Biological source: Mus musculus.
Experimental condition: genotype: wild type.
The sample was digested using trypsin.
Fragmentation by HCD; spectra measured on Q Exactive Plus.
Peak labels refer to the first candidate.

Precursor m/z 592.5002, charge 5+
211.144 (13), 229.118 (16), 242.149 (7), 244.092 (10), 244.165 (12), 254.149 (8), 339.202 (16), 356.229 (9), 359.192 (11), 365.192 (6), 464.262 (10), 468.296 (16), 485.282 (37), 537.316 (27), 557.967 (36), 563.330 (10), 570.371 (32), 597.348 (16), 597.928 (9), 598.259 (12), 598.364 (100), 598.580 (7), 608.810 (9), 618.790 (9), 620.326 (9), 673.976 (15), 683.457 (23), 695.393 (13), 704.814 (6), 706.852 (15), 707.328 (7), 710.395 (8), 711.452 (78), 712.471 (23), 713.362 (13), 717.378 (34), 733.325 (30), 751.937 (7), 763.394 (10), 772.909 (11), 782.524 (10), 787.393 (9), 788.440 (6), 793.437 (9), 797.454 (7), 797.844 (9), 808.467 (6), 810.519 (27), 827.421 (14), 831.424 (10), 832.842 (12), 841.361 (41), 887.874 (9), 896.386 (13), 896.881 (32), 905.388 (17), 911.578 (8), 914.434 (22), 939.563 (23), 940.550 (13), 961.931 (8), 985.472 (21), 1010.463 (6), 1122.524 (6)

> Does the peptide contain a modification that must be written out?
None.

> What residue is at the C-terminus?
K (lysine).

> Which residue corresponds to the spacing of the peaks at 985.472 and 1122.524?
Peak-to-peak difference 137.052; matches histidine (H), residue mass 137.059.

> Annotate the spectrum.
597.348 (y4+), 914.434 (y7+ +SDD), 985.472 (y8+ +A), 1122.524 (y9+ +H), 618.790 (y10++ +N), 704.814 (y12++ +GD), 733.325 (y13++ +G), 797.844 (y14++ +E), 841.361 (y15++ +S), 905.388 (y16++ +Q), 961.931 (y17++ +I), 1010.463 (y18++ +P), 673.976 (y18+++), 485.282 (b5+), 598.364 (b6+ +I), 711.452 (b7+ +I), 356.229 (b7++), 810.519 (b8+ +V), 939.563 (b9+ +E), 832.842 (y15-NH3++), 896.386 (y16-H2O++), 896.881 (y16-NH3++), 570.371 (a6+), 683.457 (a7+), 782.524 (a8+), 211.144 (int. PI), 229.118 (int. VE), 242.149 (int. IQ), 244.092 (int. EGG), 339.202 (int. PIQ)

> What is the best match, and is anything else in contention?
RTVAGIIVEPIQSEGGDNHASDDFFRK
Estimated confidence: 0.99

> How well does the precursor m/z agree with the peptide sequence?
Theoretical m/z 592.4999; mass error +0.5 ppm.

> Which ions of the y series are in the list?
y4, y7, y8, y9, y10, y12, y13, y14, y15, y16, y17 and y18.

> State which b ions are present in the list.
b5, b6, b7, b8 and b9.